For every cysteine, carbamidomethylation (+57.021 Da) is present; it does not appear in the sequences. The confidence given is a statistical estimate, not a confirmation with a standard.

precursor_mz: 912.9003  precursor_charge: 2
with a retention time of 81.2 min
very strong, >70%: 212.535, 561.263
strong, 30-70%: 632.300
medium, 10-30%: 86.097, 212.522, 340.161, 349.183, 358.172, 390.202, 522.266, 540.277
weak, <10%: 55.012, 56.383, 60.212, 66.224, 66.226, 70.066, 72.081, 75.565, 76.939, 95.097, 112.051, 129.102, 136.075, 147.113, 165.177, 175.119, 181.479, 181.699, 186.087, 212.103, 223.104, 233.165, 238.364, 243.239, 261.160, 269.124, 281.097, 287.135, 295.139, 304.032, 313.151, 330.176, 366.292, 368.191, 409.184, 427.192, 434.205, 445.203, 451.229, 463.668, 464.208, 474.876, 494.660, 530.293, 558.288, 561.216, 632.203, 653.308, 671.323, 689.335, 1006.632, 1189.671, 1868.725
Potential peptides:
#1 GGATASLMACSWAPDSSR (99%)
Molecular formula: C74H117N23O27S2
Intensity explained: 48%
Backbone bonds with an ion: 11 of 17
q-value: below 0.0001
From protein: WD-repeat protein (CNAG_01547, J9VTG9)
Position in protein: 230-247
Order not fixed by the main ion series: G1-A3, A9-W12
Peaks accounted for:
y1	175.119
y3	349.183
y4	464.208
y5	561.263
y6	632.300
b3	186.087
b4	287.135
b5	358.172
b6	445.203
b7	558.288
b8	689.335
b4-H2O	269.124
b5-H2O	340.161
b6-H2O	427.192
b7-H2O	540.277
b8-H2O	671.323
a5	330.176
a7	530.293
imm. P	70.066
imm. L/I	86.097

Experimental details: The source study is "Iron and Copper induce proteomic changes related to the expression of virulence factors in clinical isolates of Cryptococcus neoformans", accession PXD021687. Origin (species): Cryptococcus neoformans VNI. Experimental condition: strain: clinical isolate 2807 (VNI); material: cytoplasmic protein extract of yeast cells; medium: minimal medium. The digestion used trypsin. Spectra were acquired on Q Exactive HF.